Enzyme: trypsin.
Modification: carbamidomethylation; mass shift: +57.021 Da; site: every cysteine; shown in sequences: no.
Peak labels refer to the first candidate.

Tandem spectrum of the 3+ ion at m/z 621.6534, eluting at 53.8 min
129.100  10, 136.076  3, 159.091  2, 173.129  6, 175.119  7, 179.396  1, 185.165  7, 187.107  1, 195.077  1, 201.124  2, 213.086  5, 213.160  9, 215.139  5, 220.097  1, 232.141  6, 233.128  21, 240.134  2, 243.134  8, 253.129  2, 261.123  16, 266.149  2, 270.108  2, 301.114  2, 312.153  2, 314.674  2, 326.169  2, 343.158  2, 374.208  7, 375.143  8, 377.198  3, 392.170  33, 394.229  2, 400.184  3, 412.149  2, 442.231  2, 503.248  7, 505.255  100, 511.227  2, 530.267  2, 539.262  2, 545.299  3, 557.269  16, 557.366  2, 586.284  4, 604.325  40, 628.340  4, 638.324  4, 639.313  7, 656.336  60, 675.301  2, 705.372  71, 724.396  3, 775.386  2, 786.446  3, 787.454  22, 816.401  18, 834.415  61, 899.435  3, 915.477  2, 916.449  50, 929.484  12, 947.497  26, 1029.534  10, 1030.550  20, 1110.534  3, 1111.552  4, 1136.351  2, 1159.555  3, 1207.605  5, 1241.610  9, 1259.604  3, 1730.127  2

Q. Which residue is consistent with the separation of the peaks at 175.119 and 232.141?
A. The two peaks differ by 57.022; this matches glycine (G), residue mass 57.021.

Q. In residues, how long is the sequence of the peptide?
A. 16 amino acid residues.

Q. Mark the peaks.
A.
* 136.076 = Imm-Y
* 173.129 = int TV-CO
* 175.119 = y1
* 185.165 = int VI-CO
* 201.124 = int TV
* 213.160 = int VI
* 215.139 = int LE-CO
* 232.141 = y2
* 233.128 = int PY-CO
* 240.134 = b2-NH3
* 243.134 = int LE
* 253.129 = y4++
* 261.123 = int PY
* 301.114 = int GQD
* 312.153 = int DVP
* 343.158 = int QDV
* 374.208 = int PYL
* 375.143 = y3-NH3
* 377.198 = b7++
* 392.170 = y3
* 400.184 = int GQDV
* 503.248 = int PYLE
* 505.255 = y4
* 539.262 = b5-H2O
* 557.269 = b5
* 604.325 = y5
* 628.340 = a6
* 638.324 = b6-H2O
* 639.313 = b6-NH3
* 656.336 = b6
* 705.372 = y6
* 775.386 = y13++
* 816.401 = b14++
* 834.415 = y7
* 899.435 = b8-NH3
* 916.449 = b8
* 929.484 = y8-H2O
* 947.497 = y8
* 1029.534 = b9
* 1207.605 = y10
* 1241.610 = b11-H2O

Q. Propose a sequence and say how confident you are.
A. KQGQDVPYLETVICGR 0.99

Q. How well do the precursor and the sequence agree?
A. That is an error of +1.5 ppm, since the calculated m/z is 621.6525.

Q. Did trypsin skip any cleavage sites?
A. 1 in total, after K1.